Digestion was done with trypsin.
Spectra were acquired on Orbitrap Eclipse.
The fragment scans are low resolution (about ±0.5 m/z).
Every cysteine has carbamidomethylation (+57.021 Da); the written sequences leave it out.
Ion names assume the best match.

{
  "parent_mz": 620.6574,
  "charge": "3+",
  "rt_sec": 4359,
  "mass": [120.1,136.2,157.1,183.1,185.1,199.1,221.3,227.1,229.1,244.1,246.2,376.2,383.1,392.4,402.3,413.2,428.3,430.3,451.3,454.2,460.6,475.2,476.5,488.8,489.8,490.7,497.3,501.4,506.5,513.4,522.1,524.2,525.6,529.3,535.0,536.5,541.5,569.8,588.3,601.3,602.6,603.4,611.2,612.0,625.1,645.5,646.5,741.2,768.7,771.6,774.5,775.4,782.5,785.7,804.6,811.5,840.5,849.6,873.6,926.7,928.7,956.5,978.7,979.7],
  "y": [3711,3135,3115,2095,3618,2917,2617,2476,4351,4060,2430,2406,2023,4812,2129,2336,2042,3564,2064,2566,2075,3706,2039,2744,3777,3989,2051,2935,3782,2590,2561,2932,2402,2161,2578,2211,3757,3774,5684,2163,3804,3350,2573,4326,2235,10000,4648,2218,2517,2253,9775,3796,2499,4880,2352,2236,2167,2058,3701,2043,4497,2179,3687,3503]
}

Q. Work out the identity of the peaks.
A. 157.1 = a2 or y1-H2O; 185.1 = b2; 246.2 = y2; 413.2 = y4-NH3; 428.3 = b4; 430.3 = y4; 501.4 = y5; 535.0 = b10-H2O(2+); 541.5 = b5; 588.3 = y6; 625.1 = y12(2+); 645.5 = y7; 646.5 = y7 M+1; 774.5 = y8; 775.4 = y8 M+1; 840.5 = b8; 873.6 = y9

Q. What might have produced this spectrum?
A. LAQDLALDM(+15.99)VEGSAALAR (confidence 0.99)

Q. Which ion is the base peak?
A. The m/z 645.5 peak is y7, meaning the last 7 residues (GSAALAR), charge 1+.